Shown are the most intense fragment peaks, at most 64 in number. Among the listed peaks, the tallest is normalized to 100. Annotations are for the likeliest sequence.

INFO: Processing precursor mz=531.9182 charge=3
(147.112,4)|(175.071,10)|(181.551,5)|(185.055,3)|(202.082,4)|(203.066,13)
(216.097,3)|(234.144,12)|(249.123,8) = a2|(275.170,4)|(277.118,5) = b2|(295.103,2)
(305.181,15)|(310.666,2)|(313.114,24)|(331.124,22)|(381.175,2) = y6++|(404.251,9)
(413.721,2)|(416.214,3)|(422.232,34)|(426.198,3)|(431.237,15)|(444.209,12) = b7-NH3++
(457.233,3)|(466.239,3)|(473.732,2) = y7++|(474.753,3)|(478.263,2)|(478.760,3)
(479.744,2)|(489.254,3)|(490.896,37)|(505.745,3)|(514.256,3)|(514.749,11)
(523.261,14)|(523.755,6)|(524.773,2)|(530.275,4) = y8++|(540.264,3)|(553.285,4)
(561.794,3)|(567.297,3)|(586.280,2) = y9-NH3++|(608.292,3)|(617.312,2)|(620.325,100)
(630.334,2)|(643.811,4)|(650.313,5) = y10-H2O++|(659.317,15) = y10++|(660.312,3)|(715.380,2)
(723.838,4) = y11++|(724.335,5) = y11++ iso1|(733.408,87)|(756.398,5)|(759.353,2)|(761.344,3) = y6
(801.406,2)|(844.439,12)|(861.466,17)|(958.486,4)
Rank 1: FEEEIK(+57.02)AEQEER
Confidence: less likely, 35%

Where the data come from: Derived from Mus musculus. Sample conditions: strain: immortalized bone-marrow-derived macrophages (iBMDM); material: cells; genotype: wild type; treatment: Pam3CSK4 priming then transfected Kdo2-lipid A (double stimulation); time: 6 h priming then 24 h transfection. Protease used: trypsin. Which instrument and fragmentation? LTQ Orbitrap Elite and HCD.